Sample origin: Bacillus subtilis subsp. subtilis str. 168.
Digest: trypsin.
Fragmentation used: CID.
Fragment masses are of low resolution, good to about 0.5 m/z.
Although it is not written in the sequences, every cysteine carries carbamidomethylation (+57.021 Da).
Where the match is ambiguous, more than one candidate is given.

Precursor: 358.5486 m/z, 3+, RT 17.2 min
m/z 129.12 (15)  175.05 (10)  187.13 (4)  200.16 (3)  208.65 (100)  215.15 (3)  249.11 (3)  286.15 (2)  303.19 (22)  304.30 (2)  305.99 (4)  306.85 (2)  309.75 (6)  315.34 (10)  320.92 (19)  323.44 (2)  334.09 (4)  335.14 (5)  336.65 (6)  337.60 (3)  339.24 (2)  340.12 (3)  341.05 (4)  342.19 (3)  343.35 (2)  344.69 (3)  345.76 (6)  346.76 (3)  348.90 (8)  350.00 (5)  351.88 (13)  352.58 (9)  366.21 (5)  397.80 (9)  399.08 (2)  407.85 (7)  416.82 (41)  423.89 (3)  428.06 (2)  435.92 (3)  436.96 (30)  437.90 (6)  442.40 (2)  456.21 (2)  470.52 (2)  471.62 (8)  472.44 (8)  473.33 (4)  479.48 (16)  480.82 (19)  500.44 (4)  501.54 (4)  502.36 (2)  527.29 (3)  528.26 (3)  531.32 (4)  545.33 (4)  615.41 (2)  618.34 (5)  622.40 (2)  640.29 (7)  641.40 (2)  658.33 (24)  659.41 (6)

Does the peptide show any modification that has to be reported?
Yes, acetylation on the N-terminus.

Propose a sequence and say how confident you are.
(ac)-AKTLSDIKR - 99%

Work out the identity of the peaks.
208.65 y3++; 416.82 y7++; 658.33 b6; 303.19 y2; 480.82 y8++; 320.92 b6-H2O++ or y8+++; 175.05 y1; 352.58 precursor-H2O+++; 659.41 b6 13C; 618.34 y5; 531.32 y4; 456.21 b4

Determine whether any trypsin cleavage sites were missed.
Missed sites: 2, after K2 and K8.

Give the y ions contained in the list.
y1, y2, y3, y4, y5, y7 and y8.

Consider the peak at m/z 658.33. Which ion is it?
m/z 658.33, ion b6, the first 6 residues (AKTLSD), charge 1+.